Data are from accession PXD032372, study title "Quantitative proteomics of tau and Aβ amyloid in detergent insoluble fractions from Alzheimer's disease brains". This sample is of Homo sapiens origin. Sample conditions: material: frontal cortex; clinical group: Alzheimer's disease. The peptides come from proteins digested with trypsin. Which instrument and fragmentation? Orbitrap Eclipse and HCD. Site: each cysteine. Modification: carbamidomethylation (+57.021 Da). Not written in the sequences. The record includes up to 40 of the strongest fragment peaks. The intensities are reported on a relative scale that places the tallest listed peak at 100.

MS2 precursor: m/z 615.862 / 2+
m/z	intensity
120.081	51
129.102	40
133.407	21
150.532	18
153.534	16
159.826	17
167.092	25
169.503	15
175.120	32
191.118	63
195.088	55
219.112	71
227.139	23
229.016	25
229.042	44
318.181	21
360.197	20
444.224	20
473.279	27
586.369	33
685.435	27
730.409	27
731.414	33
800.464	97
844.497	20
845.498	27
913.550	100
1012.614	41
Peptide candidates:
1. AFVLDVIIGQR (99%)
Chemical formula: C57H95N15O15
Theoretical neutral mass: 1229.7132 Da
Cleavages seen: 8 of 10
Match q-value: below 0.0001
Protein match: AP-4 complex accessory subunit RUSC2 (RUSC2, Q8N2Y8)
Protein's organism: Homo sapiens
Neutral mass: 1229.709 Da
Fragment assignments:
y8: 913.550
y7: 800.464
b2: 219.112
a2: 191.118
imm F: 120.081
y9: 1012.614
y5: 586.369
y1: 175.120
y4: 473.279
y6: 685.435
b3: 318.181
y3: 360.197